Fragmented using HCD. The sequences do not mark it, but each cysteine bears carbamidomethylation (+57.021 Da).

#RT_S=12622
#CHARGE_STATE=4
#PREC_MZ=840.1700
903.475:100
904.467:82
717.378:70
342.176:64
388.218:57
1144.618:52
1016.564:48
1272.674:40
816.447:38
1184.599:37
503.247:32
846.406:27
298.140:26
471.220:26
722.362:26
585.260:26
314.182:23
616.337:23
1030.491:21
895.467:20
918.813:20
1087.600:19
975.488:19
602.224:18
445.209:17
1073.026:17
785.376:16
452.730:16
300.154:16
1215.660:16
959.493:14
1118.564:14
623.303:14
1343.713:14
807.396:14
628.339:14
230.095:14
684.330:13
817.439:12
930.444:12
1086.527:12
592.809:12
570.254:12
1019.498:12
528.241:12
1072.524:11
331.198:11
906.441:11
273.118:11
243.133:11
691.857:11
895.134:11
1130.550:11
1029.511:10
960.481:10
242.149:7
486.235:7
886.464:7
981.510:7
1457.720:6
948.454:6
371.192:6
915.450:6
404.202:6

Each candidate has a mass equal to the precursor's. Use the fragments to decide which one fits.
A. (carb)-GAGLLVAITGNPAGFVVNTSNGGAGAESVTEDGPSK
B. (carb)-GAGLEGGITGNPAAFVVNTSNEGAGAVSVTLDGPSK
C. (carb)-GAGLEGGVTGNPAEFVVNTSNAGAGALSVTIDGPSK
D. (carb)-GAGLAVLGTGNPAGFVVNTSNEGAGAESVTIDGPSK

Answer: C ((carb)-GAGLEGGVTGNPAEFVVNTSNAGAGALSVTIDGPSK). Matches among the b and y ions: 4 for A, 11 for B, 19 for C and 8 for D.

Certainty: 0.99
Peak labels:
* 242.15 = AGL internal
* 243.13 = LE internal
* 273.12 = TGN internal
* 298.14 = PAE internal
* 300.15 = y6-17^2+
* 314.18 = a4
* 331.20 = y3
* 342.18 = b4
* 371.19 = y4-17
* 388.22 = y4
* 445.21 = PAEF internal
* 471.22 = b5
* 503.25 = y5
* 528.24 = b6
* 585.26 = b7
* 616.34 = y6
* 684.33 = b8
* 717.38 = y7
* 785.38 = b9
* 816.45 = y8
* 903.48 = y9
* 1016.56 = y10
* 1087.60 = y11
* 1144.62 = y12
* 1215.66 = y13
* 1272.67 = y14
* 1343.71 = y15